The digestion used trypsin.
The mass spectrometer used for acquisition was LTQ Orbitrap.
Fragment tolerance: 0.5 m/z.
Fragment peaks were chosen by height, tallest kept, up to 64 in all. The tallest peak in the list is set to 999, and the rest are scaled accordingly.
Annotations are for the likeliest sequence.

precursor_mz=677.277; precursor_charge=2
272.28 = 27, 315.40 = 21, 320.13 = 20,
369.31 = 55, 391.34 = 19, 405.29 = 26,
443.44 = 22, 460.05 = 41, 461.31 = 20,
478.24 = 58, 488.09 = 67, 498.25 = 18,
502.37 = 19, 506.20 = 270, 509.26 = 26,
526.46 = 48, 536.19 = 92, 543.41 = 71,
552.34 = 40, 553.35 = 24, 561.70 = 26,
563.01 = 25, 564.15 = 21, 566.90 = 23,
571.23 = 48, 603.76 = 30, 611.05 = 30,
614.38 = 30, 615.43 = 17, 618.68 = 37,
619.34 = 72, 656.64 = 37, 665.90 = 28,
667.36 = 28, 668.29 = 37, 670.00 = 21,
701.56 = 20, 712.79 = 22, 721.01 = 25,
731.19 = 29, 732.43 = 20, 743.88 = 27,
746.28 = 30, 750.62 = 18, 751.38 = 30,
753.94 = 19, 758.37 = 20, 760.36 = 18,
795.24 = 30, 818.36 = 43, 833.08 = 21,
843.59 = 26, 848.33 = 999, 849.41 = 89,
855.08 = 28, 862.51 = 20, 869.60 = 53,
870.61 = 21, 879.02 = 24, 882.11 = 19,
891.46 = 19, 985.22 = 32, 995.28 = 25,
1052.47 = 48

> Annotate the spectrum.
272.28: y2 | 369.31: y3 | 478.24: a5 | 488.09: b5-H2O | 506.20: b5 | 536.19: y4 | 751.38: y7 | 818.36: b9 | 848.33: y8 | 849.41: y8+i | 1052.47: y10

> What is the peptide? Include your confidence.
DDAGFPAGSS[Phospho]PPR (secure, 98%)

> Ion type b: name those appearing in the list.
b5 and b9.

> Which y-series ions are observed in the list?
y2, y3, y4, y7, y8 and y10.

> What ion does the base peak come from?
The peak at m/z 848.33 is the ion y8, which here means the last 8 residues (PAGSSPPR), charge 1+.

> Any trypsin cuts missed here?
No missed sites.